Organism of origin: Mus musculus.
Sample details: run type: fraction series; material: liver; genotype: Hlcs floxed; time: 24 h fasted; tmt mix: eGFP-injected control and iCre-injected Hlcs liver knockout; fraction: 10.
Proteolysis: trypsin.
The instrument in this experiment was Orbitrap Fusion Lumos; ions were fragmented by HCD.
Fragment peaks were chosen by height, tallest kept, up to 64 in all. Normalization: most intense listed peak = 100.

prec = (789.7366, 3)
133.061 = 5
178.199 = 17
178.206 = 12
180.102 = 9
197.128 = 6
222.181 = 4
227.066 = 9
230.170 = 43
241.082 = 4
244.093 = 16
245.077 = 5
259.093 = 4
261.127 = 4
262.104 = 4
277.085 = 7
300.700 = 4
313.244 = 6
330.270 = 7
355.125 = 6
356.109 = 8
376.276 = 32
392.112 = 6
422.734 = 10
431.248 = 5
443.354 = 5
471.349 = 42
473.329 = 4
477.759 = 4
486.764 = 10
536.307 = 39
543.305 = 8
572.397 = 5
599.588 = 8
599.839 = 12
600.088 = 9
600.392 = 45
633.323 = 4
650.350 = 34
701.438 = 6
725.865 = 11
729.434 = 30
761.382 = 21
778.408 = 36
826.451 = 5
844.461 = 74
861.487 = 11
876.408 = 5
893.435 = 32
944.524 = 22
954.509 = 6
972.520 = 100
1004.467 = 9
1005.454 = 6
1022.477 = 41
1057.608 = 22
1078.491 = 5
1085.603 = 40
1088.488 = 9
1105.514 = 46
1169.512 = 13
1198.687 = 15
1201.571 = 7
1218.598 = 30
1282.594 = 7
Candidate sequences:
- K[TMT6plex]LEEDQIIM[Oxidation]EDQNC[Carbamidomethyl]K[TMT6plex] [95%]
Mods: a TMT 6/10/11-plex tag on K1, oxidation on M9, carbamidomethylation on C14 and a TMT 6/10/11-plex tag on K15
Precursor error: +0.7 ppm
Explained intensity: 85%
Cleavages seen: 13 of 14
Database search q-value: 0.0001
Protein match: Myosin-9 (Myh9, Q8VDD5)
Protein's organism: Mus musculus
Order not fixed by the main ion series: K1-L2
Identified fragments: 972.520: b6 | 844.461: b5 | 1105.514: y7-CH4SO | 600.392: b3 | 230.170: intact tag | 471.349: b2 | 1022.477: y6 | 1085.603: b7 | 536.307: y2 | 778.408: y4 | 650.350: y3 | 893.435: y5 | 376.276: y1 | 729.434: b4 | 1218.598: y8-CH4SO | 1057.608: a7 | 944.524: a6 | 761.382: y4-NH3 | 244.093: int DQ | 1198.687: b8 | 1169.512: y7 | 486.764: b6²⁺ | 422.734: b5²⁺ | 227.066: int ED-H2O | 1004.467: y6-H2O | 543.305: b7²⁺ | 330.270: a1 | 277.085: int M[Oxidation]E | 1282.594: y8 | 701.438: a4 | 392.112: int M[Oxidation]ED | 954.509: b6-H2O | 826.451: b5-H2O | 443.354: a2 | 245.077: int ED | 572.397: a3 | 876.408: y5-NH3 | 633.323: y3-NH3 | 241.082: int EE-H2O | 477.759: b6-H2O²⁺ | 259.093: int EE | 261.127: int IM[Oxidation] | 300.700: b3²⁺